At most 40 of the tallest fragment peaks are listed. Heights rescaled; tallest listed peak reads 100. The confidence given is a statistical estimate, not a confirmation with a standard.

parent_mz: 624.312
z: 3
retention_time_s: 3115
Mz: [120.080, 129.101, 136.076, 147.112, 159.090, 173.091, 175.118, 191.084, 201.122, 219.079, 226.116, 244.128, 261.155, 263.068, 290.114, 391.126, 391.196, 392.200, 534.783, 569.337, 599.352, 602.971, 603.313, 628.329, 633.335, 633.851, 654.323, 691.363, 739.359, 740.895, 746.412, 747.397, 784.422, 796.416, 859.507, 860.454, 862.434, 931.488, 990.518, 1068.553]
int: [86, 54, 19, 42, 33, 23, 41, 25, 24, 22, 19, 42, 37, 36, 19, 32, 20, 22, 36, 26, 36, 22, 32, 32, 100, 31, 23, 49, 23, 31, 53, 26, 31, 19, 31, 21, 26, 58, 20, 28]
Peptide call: M(ox)DQVDVVHALQQVMNK (confident)
Molecular formula: C78H131N23O26S2
Share of listed intensity explained: 45%
Backbone bonds with an ion: 11 of 15
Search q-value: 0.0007
Taxon: Caenorhabditis elegans
Ions assigned: {"y8+": 931.49, "y1-H2O+": 129.10, "y12++": 691.36, "y2-NH3+": 244.13, "y1+": 147.11, "y2+": 261.16, "y9++": 534.78, "b2+": 263.07, "b3+": 391.13, "y11++": 633.85, "y13++": 740.90, "y9+": 1068.55, "y15++": 862.43, "b7-CH4SO+": 739.36, "parent-CH4SO+++": 602.97, "y3+": 392.20, "y7+": 860.45, "y14-NH3++": 796.42}

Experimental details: Origin (species): Caenorhabditis elegans. Sample details: material: embryos; treatment: heat stress (26 °C); extract: GFP-Trap immunoprecipitation. Digested with trypsin. Recorded with HCD fragmentation (instrument: Orbitrap Exploris 480).